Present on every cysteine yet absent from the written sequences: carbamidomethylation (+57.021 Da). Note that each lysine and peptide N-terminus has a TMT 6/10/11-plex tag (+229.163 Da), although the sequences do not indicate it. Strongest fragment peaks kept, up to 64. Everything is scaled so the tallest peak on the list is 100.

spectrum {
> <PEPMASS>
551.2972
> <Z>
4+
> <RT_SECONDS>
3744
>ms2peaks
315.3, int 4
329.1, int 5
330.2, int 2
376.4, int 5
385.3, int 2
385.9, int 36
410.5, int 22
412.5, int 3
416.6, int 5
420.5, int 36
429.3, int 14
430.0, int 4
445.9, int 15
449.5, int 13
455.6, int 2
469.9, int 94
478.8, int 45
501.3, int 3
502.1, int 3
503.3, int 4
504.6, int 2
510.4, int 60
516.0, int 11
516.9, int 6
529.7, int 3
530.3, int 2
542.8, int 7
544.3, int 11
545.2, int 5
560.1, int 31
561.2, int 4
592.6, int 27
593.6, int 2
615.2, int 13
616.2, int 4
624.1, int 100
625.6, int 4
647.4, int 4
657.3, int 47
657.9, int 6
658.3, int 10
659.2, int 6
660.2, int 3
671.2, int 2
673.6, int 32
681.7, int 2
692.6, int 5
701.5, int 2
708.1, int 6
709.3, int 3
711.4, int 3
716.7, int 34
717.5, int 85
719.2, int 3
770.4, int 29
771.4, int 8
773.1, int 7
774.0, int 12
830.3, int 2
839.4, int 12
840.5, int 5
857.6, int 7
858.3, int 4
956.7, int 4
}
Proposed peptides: {"AGADIISVQVEACPHLHR": "99%"}
Monoisotopic mass: 2201.1578 Da | Error: +0.9 ppm | Bonds covered: 8 of 17 | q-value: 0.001 | Observed mass: 2201.160 Da | Order not shown by the fragments: A1-A3, D4-I5, A12-R18
Assigned peaks: 385.9 = b6 2+, 410.5 = y6 2+ or y10-H2O 3+, 429.3 = b3, 445.9 = y7 2+, 449.5 = y11 3+, 510.4 = y8 2+, 516.0 = y13 3+, 544.3 = b4 or y4-H2O, 560.1 = y9 2+, 592.6 = b10 2+, 624.1 = y10 2+, 657.3 = b5 or b11 2+, 673.6 = y11 2+, 716.7 = y12 2+, 770.4 = b6, 771.4 = b6 iso1, 839.4 = b7-H2O, 840.5 = b7-H2O iso1, 857.6 = b7

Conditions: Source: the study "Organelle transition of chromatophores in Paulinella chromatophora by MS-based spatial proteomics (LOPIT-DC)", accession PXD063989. Sample origin: Paulinella chromatophora. Spatial proteomics (LOPIT-DC) of the amoeba Paulinella chromatophora to map protein localisation, including the recently acquired photosynthetic chromatophore organelle. Four independent cultures were lysed and fractionated by differential ultracentrifugation into 10 fractions plus whole cell lysate, which were TMT-labelled and pooled per replicate. The sample: material: cells; channels: 10 differential centrifugation fractions plus whole cell lysate. Protease: trypsin. Run on Orbitrap Fusion Lumos, fragmented with CID. Low-resolution MS/MS; allow 0.5 m/z on fragment masses.